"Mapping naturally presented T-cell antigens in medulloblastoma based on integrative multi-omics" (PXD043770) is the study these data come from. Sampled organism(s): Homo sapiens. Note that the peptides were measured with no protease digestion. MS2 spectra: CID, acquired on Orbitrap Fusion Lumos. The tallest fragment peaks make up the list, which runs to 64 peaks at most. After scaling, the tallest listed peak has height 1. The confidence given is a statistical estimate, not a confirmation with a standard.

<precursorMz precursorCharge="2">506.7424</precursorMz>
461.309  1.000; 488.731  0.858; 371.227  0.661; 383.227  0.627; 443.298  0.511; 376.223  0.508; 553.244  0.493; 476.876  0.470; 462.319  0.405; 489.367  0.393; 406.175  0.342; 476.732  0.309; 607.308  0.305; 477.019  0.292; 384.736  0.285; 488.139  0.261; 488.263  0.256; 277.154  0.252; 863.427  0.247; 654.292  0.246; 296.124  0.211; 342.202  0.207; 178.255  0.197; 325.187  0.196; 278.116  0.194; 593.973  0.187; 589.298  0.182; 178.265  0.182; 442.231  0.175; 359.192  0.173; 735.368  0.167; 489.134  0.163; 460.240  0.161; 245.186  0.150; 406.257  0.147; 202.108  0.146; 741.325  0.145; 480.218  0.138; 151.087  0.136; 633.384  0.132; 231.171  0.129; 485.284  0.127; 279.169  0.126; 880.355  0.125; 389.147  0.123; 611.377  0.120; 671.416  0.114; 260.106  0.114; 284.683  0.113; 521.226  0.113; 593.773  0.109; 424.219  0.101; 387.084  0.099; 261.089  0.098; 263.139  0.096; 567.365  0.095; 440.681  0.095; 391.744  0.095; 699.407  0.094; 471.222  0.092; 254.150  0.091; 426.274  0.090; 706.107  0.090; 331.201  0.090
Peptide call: ASLSTFQQM - 99%
PTMs: none
Monoisotopic mass: 1011.4695 Da
Mass error: +0.7 ppm
Backbone bonds with an ion: 6 of 8
Observed mass: 1011.470 Da
Order not fixed by the main ion series: A1-L3
Interpreted peaks: 254.15 (b3-H2O), 260.11 (y2-H2O), 261.09 (y2-NH3), 278.12 (y2), 359.19 (b4), 389.15 (y3-NH3), 406.18 (y3), 442.23 (b5-H2O), 460.24 (b5), 553.24 (y4), 589.30 (b6-H2O), 607.31 (b6), 654.29 (y5), 735.37 (b7), 741.33 (y6), 863.43 (b8)